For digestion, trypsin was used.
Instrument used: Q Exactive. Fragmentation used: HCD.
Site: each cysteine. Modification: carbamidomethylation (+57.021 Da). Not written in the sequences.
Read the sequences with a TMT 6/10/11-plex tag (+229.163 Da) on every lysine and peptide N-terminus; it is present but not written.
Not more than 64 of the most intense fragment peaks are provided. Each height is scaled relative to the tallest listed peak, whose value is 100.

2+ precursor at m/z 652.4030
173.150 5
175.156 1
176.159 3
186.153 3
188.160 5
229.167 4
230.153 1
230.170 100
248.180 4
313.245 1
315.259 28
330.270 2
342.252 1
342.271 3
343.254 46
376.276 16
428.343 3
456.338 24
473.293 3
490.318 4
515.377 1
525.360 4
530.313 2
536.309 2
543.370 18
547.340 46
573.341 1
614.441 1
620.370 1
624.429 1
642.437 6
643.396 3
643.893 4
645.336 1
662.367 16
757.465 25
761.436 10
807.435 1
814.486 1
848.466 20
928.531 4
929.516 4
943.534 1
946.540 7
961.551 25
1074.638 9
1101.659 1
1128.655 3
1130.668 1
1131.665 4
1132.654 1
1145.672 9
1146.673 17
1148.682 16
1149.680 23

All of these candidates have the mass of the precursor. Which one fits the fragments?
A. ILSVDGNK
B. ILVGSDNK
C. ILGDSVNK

ILSVDGNK (A).

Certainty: 0.99
Labelled peaks: 230.170 -> tag ion, 315.259 -> a1, 343.254 -> b1, 376.276 -> y1, 428.343 -> a2, 456.338 -> b2, 473.293 -> y2-NH3, 490.318 -> y2, 515.377 -> a3, 525.360 -> b3-H2O, 530.313 -> y3-NH3, 543.370 -> b3, 547.340 -> y3, 614.441 -> a4, 624.429 -> b4-H2O, 642.437 -> b4, 643.396 -> p-H2O++, 643.893 -> p-NH3++, 645.336 -> y4-NH3, 662.367 -> y4, 757.465 -> b5, 761.436 -> y5, 814.486 -> b6, 848.466 -> y6, 928.531 -> b7, 943.534 -> y7-H2O, 961.551 -> y7